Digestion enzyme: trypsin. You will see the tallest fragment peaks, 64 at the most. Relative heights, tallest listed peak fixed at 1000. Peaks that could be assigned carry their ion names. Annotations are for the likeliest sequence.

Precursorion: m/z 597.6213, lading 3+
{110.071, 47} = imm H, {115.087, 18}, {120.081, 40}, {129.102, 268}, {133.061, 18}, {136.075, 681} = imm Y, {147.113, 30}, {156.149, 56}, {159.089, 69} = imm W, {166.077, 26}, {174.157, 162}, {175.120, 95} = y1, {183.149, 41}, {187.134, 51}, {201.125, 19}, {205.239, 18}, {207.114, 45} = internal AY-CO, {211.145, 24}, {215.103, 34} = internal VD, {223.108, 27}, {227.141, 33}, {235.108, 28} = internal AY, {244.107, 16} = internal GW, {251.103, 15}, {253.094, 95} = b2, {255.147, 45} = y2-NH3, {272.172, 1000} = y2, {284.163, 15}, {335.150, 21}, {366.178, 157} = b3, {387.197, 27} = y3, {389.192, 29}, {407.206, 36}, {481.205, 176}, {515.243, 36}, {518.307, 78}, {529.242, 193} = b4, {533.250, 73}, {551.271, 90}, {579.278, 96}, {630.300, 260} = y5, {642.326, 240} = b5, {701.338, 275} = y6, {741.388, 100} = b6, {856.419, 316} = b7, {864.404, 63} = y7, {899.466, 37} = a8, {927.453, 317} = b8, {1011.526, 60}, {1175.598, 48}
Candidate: DHIYIVDAYAGWDPR (prob. 0.99)
Modified residues: none | Chemical formula: C83H115N21O24 | Share of listed intensity explained: 72% | Bonds covered: 12 of 14 | Observed mass: 1789.842 Da | Stretches of unproven order: D1-H2, G11-W12